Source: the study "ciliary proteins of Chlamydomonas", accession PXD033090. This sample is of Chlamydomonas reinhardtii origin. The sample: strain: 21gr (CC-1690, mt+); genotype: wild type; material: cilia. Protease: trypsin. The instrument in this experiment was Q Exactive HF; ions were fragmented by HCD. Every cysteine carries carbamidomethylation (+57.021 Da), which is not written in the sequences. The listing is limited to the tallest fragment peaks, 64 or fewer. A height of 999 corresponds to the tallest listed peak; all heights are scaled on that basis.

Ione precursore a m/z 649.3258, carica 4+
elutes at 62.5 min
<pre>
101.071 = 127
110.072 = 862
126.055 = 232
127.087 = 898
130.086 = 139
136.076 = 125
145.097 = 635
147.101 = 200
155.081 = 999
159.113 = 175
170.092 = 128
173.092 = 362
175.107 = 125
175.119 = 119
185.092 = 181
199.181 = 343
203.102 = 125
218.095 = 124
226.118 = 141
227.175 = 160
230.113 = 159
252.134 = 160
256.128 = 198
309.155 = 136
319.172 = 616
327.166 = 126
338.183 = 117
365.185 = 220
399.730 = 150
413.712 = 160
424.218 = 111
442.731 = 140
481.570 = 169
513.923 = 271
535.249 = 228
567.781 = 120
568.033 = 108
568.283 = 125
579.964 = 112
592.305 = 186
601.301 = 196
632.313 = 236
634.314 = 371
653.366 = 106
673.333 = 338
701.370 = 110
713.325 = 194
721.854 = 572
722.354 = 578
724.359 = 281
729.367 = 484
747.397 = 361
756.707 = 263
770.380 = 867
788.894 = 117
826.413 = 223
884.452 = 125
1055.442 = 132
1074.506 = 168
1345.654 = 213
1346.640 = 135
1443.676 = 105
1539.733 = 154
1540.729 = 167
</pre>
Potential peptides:
* TAGPPPGTAPAHPPPGGSYHLVTDGSR, probability 99%
Precursor error: +2.6 ppm
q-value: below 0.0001
Protein match: adenylate kinase (CHLRE_06g249900v5, A8HYW3)
Species: Chlamydomonas reinhardtii
Stretches of unproven order: T1-A2, P6-H12, P15-G17, S18-Y19, T23-D24, G25-S26
Identified fragments: 175.119 is y1, 319.172 is y3, 535.249 is y5, 634.314 is y6, 747.397 is y7, 884.452 is y8, 442.731 is y8++, 567.781 is y10++, 1345.654 is y13, 673.333 is y13++, 721.854 is y14++, 481.570 is y14+++, 770.380 is y15++, 513.923 is y15+++, 724.359 is y22+++, 756.707 is y23+++, 173.092 is b2, 230.113 is b3, 327.166 is b4, 424.218 is b5, 155.081 is b2-H2O, 309.155 is b4-H2O, 145.097 is a2, 226.118 is int. AGP, 252.134 is int. GPP, 256.128 is int. PGT, 110.072 is imm H, 136.076 is imm Y, 568.283 is y10++ M+1, 722.354 is y14++ M+1